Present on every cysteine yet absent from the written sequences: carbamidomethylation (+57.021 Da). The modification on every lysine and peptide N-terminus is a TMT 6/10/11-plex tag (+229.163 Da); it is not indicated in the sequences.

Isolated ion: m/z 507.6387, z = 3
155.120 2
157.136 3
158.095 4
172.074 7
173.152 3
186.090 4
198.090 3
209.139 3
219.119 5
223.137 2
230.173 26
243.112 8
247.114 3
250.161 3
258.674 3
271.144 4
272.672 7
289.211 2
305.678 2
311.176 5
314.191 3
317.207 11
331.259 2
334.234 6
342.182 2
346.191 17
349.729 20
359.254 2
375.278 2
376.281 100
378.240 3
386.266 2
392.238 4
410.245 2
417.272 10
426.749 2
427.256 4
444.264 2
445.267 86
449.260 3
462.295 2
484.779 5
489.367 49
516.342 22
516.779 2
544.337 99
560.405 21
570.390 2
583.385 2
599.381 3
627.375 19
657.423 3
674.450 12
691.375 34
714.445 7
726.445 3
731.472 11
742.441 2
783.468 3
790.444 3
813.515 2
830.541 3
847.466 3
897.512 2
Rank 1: SQVM(ox)VGNAIK (very high, 99%)
Modified residues: oxidation on M4
Chemical formula: C60[13C]8H119N15[15N]2O19S
Share of listed intensity explained: 82%
Backbone bonds with an ion: 9 of 9
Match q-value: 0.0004
Precursor neutral mass: 1519.894 Da
Order not shown by the fragments: none
Peak identities: 158.10: NA-CO internal, 172.07: GN internal, 186.09: NA internal, 219.12: VM(ox)-CO internal, 230.17: tag ion, 243.11: GNA internal, 247.11: VM(ox) internal, 271.14: VGN internal, 289.21: a1, 317.21: b1, 342.18: VGNA internal, 359.25: y1-NH3, 376.28: y1, 417.27: a2, 427.26: b2-H2O, 445.27: b2, 489.37: y2, 516.34: a3, 544.34: b3, 560.41: y3, 627.38: b4-CH4SO, 657.42: y4-NH3, 674.45: y4, 691.38: b4, 714.45: y5-NH3, 726.45: b5-CH4SO, 731.47: y5, 783.47: b6-CH4SO, 790.44: b5, 813.52: y6-NH3, 830.54: y6, 847.47: b6, 897.51: b7-CH4SO

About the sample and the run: The sample is from Desulfitobacterium hafniense DCB-2. Protease used: trypsin. Instrument = Orbitrap Fusion Lumos; fragmentation = HCD.